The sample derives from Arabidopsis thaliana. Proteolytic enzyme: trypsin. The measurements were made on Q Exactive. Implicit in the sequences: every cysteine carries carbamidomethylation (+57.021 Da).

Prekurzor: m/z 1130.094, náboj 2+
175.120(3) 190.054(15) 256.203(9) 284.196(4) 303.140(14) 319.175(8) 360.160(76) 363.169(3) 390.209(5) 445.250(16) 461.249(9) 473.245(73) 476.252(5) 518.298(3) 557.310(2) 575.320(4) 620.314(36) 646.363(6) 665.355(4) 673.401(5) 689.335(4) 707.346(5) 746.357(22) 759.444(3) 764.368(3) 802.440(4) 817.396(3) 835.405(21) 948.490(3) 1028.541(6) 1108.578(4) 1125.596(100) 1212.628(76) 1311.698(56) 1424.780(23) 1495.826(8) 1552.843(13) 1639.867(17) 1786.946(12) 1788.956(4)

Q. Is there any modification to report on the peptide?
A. Yes, this peptide has acetylation on the N-terminus and oxidation on M1.

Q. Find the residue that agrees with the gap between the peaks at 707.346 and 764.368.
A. Gap: 57.022 | Match: glycine (G) | Residue mass: 57.021

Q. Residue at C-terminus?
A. It is arginine (R).

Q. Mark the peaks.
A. [(175.12, "y1"), (319.18, "y3"), (390.21, "y4"), (461.25, "y5"), (673.40, "y7"), (802.44, "y8"), (1028.54, "y10"), (1125.60, "y11"), (1212.63, "y12"), (1311.70, "y13"), (1424.78, "y14"), (1495.83, "y15"), (1552.84, "y16"), (1639.87, "y17"), (1786.95, "y18"), (190.05, "b1"), (303.14, "b2"), (360.16, "b3"), (473.25, "b4"), (620.31, "b5"), (707.35, "b6"), (764.37, "b7"), (835.41, "b8"), (948.49, "b9"), (1108.58, "y11-NH3"), (689.34, "b6-H2O"), (746.36, "b7-H2O"), (817.40, "b8-H2O"), (445.25, "a4"), (284.20, "internal-LGI"), (363.17, "internal-FSGA"), (665.36, "internal-PPEELV")]

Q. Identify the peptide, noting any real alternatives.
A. [+42.0106]-M[+15.9949]LGIFSGAIVSPPEELVAAGSR [firm, 99%]

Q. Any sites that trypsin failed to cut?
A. Zero.